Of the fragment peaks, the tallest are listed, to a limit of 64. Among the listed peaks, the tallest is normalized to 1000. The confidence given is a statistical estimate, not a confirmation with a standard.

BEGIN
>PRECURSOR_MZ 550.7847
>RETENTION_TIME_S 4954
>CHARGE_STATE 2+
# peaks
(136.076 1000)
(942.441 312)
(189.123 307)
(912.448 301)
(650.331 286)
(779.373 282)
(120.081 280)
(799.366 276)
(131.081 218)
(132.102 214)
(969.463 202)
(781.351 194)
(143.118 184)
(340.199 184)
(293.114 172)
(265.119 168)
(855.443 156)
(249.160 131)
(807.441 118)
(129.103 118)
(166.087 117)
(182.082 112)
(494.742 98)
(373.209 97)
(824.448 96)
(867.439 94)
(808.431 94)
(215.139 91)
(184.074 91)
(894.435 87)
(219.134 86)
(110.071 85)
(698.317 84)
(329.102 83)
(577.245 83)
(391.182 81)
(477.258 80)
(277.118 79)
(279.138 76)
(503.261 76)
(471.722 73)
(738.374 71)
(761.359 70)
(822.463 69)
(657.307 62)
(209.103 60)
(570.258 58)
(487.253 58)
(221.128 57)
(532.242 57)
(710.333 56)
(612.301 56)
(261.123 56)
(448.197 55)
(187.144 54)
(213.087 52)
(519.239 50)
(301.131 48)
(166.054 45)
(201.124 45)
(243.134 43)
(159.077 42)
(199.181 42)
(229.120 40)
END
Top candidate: KDYYQTLGL
ID confidence: 99%
Mods: none | Formula: C51H77N11O16 | Calculated mass: 1099.5550 Da | Precursor error: -0.1 ppm | Share of listed intensity explained: 35% | Bond coverage: 5 of 8 | Species: Homo sapiens | Stretches of unproven order: K1-Y4
Fragment matches: 136.076 -> Imm-Y, 189.123 -> y2, 912.448 -> b7, 799.366 -> b6, 132.102 -> y1, 969.463 -> b8, 781.351 -> b6-H2O, 894.435 -> b7-H2O, 698.317 -> b5, 391.182 -> b6-H2O^2, 277.118 -> b4-NH3^2, 570.258 -> b4

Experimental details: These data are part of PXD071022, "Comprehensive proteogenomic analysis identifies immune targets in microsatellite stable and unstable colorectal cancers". Derived from Homo sapiens. Conditions of this sample: material: primary tumor tissue (large intestine); clinical group: colorectal adenocarcinoma; extract: HLA class I peptides (W6/32 immunoprecipitation). Which protease was used? None; the peptides were measured undigested. Note that the instrument was Orbitrap Ascend.